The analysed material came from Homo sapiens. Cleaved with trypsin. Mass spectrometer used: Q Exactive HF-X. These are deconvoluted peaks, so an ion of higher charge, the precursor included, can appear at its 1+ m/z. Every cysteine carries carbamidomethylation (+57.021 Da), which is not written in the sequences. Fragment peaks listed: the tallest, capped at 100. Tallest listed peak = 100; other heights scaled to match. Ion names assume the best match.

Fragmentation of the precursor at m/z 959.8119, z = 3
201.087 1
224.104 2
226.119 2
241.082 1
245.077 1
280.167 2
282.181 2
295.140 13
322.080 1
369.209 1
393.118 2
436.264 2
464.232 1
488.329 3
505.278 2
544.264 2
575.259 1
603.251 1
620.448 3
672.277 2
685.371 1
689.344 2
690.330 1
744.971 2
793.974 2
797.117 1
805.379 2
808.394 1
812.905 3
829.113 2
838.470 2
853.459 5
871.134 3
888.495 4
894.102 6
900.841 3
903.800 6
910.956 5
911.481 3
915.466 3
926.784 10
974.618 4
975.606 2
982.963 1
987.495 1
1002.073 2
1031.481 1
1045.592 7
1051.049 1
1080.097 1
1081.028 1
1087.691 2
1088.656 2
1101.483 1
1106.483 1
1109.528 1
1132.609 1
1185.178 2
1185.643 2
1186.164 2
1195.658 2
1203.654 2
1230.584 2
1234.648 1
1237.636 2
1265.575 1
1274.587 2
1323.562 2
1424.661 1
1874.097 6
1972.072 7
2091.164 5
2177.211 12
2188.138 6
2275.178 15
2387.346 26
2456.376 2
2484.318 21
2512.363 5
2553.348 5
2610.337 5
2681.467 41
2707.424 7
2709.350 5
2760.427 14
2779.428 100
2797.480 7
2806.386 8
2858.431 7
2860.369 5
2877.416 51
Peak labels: 488.329 (y_4); 620.448 (y_5 +K(+4)); 974.618 (y_9); 1087.691 (y_10 +L); 793.974 (y_14++); 1972.072 (y_19); 1051.049 (y_20++ +E); 2188.138 (y_21 +S); 2275.178 (y_22 +S); 2709.350 (y_26); 2806.386 (y_27 +P); 226.119 (b_3 +APG); 393.118 (b_4 +S(ph)); 603.251 (b_6 +PL); 805.379 (b_17++); 744.971 (y_14-H3PO4++); 1874.097 (y_19-H3PO4); 1002.073 (y_20-H3PO4++); 1045.592 (y_21-H3PO4++); 2177.211 (y_22-H3PO4); 1185.643 (y_23-H2O++); 2387.346 (y_24-H3PO4); 1234.648 (y_24-NH3++); 295.140 (b_4-H3PO4); 505.278 (b_6-H3PO4); 672.277 (b_7-H2O); 808.394 (b_9-H3PO4); 575.259 (a_6); 2877.416 (precursor); 322.080 (int. PGS(ph))
Likeliest peptide: APGS(ph)PLSSEGAAGEGVR(+6)T(ph)LGPAEK(+4)PPLR(+6)
Probability: 0.99
Other contenders: none in contention
Mods: phosphorylation on S4, a heavy SILAC label on R17, phosphorylation on T18, a SILAC label on K24 and a heavy SILAC label on R28; Intensity explained: 37%; Cleavages seen: 14 of 27; From protein: CapZ-interacting protein (RCSD1, Q6JBY9); Position in protein: 213-240; Taxon: Homo sapiens; Observed mass: 2876.414 Da